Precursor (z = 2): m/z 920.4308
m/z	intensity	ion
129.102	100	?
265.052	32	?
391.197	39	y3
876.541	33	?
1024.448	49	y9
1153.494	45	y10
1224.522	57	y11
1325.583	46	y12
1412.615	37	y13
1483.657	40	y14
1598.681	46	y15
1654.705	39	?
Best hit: KLDASTAETSTTNESER
How sure: 0.99
Modifications: none | Elemental formula: C72H122N22O34 | Share of listed intensity explained: 64% | Cleavages seen: 8 of 16 | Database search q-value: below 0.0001 | Precursor neutral mass: 1838.847 Da

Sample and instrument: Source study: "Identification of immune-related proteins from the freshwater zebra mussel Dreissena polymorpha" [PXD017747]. Species of origin: Dreissena polymorpha. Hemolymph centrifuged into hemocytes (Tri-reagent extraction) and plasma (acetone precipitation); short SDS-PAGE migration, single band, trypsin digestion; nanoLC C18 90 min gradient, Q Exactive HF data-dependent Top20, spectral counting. Digestion: trypsin. Spectra from Q Exactive HF.